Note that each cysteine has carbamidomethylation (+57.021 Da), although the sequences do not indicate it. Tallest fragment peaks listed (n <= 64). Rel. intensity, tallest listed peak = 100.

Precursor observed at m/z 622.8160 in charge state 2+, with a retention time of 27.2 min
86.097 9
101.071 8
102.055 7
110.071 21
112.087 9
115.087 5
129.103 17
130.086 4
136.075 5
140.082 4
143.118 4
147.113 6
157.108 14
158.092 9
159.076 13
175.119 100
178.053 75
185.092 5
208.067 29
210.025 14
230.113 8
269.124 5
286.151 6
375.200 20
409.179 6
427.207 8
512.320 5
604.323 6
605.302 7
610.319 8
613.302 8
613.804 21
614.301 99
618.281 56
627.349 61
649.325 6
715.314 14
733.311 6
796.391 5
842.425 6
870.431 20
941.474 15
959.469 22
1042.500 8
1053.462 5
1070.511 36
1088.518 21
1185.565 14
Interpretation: RELLDNEAER [confident, 99%]
PTMs: none
Elemental formula: C50H85N17O20
Calculated mass: 1243.6157 Da
Share of listed intensity explained: 66%
Source protein: Cell division protein DivIVA (RAM_41685, A0A9R0P5S6)
Organism: Amycolatopsis mediterranei
Order taken from the database: N6-E7
Peak annotations: 175.119 = y1, 375.200 = y3, 618.281 = y5, 733.311 = y6, 959.469 = y8, 1088.518 = y9, 286.151 = b2, 512.320 = b4, 627.349 = b5, 870.431 = b7, 941.474 = b8, 1070.511 = b9, 157.108 = y1-H2O, 158.092 = y1-NH3, 715.314 = y6-H2O, 269.124 = b2-NH3, 610.319 = b5-NH3, 427.207 = b7-NH3(2+), 613.804 = prec-H2O(2+), 614.301 = prec-NH3(2+), 86.097 = imm(L/I), 102.055 = imm(E), 112.087 = imm(R-NH3)

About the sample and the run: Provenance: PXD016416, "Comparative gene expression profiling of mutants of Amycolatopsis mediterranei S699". The sample was sourced from Amycolatopsis mediterranei S699. Cells lysed in SDS/DTT buffer with heat-freeze cycles and bead beating, acetone/TCA precipitation, trypsin digestion (in-solution or in-gel), nanoLC C18 reversed-phase with data-dependent MS/MS on an Orbitrap. Sample details: material: cells. The protease here was trypsin. The mass spectrometer used for acquisition was Q Exactive.